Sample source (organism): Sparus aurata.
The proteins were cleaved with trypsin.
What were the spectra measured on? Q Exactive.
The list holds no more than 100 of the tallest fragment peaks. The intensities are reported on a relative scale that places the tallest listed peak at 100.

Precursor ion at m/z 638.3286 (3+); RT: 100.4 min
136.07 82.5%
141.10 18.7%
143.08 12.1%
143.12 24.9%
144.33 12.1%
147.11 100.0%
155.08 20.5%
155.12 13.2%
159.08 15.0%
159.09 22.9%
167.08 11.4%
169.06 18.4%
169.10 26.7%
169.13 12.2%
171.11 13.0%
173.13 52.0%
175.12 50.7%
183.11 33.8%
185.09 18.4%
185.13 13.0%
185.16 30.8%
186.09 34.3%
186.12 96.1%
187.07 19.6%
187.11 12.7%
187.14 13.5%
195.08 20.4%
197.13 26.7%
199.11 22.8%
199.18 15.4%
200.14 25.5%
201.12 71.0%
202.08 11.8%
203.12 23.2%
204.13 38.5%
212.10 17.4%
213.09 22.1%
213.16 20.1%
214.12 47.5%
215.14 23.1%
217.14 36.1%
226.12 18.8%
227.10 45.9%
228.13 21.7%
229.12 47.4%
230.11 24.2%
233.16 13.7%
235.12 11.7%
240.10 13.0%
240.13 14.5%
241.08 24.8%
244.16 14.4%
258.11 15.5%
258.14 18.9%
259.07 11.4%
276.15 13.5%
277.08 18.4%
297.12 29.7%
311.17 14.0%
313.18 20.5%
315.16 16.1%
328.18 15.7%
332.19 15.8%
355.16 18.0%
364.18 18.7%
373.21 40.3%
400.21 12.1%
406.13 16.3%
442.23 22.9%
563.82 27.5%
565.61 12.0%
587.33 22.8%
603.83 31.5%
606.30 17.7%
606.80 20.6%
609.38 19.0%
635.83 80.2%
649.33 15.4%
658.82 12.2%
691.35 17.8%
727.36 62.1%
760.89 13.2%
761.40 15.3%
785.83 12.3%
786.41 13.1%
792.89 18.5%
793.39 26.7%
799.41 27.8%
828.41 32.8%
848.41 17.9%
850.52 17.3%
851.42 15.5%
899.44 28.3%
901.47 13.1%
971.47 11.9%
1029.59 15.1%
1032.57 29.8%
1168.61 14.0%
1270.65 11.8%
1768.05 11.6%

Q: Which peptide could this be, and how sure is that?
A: NVVEVVSSSLATPEQPEK, probability 0.90

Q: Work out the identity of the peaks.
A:
ion	m/z
y1+	147.11
y2+	276.15
y3+	373.21
y3++	187.11
y6+	727.36
y6++	364.18
y7+	828.41
y8+	899.44
b2+	214.12
b3+	313.18
b4+	442.23
b9+	901.47
y2-H2O+	258.14
b12-H2O+	1168.61
a2+	186.12
internal VVE	328.18
internal PEQ	355.16

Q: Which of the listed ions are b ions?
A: b2, b3, b4 and b9.

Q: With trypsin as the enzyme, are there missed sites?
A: Zero.

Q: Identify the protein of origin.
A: Ubiquitin carboxyl-terminal hydrolase (USP10, A0A671XR58), residues 428 to 445.

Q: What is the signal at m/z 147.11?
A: m/z 147.11 = y1+; the last residue (K), charge 1+.